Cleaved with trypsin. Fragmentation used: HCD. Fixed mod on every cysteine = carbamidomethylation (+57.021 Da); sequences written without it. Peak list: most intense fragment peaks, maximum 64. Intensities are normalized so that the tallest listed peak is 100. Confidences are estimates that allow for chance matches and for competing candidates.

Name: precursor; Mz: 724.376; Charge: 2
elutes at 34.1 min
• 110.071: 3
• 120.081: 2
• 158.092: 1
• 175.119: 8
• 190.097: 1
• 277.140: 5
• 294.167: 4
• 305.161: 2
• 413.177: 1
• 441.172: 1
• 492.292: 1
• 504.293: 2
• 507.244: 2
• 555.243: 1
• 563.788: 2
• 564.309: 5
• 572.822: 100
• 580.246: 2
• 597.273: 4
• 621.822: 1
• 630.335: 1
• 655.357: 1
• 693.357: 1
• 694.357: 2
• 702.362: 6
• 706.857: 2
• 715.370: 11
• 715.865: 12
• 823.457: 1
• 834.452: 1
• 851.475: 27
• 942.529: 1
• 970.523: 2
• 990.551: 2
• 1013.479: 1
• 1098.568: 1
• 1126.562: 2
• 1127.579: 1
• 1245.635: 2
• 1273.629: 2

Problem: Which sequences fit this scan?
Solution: TSDHRPVYGLFR
Conf.: 0.99

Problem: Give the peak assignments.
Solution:
m/z 110.07: immonium H
m/z 120.08: immonium F
m/z 158.09: y1-NH3
m/z 175.12: y1
m/z 294.17: int HR
m/z 305.16: y2-NH3
m/z 413.18: a4
m/z 441.17: b4
m/z 492.29: y4
m/z 504.29: y8++
m/z 507.24: b9++
m/z 563.79: b10++
m/z 564.31: y9-NH3++
m/z 572.82: y9++
m/z 580.25: b5-NH3
m/z 597.27: b5
m/z 621.82: y10-NH3++
m/z 630.34: y10++
m/z 655.36: y5
m/z 715.37: parent-H2O++
m/z 715.87: parent-NH3++
m/z 834.45: y7-NH3
m/z 851.48: y7
m/z 990.55: y8-NH3
m/z 1013.48: b9
m/z 1098.57: a10
m/z 1126.56: b10
m/z 1245.64: a11
m/z 1273.63: b11

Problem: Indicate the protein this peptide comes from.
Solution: Phosphatidylinositol polyphosphate 5-phosphatase type IV (INPP5E, Q9NRR6), residues 581 to 592.

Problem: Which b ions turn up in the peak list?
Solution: b4, b5, b9, b10 and b11.

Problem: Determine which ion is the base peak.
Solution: At m/z 572.822: y9++, corresponding to the last 9 residues (HRPVYGLFR), charge 2+.

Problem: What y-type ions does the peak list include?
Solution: y1, y4, y5, y7, y8, y9 and y10.